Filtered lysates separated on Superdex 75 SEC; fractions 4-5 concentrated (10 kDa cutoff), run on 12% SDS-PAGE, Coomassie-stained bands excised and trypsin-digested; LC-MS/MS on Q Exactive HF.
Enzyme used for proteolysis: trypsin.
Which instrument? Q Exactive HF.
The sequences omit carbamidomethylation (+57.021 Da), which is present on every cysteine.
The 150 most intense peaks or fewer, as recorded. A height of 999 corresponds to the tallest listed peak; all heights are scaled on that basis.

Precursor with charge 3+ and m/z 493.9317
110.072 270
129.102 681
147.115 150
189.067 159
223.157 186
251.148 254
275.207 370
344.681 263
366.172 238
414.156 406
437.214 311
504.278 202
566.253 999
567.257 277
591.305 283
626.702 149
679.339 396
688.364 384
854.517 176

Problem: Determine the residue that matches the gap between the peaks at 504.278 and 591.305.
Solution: The two peaks differ by 87.027; this matches serine (S), residue mass 87.032.

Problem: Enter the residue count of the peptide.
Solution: Its length is 14 residues.

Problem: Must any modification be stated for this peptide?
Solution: Negative.

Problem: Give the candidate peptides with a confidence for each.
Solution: DLHAEILPSGGDKK (99%)

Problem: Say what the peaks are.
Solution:
ion	m/z
b5	566.253
y1-H2O	129.102
b6	679.339
y7	688.364
y2	275.207
b4	437.214
y6	591.305
b5 M+1	567.257
H immonium	110.072
y7^2+	344.681
int LH	251.148
b3	366.172
y5	504.278
int LH-CO	223.157
y1	147.115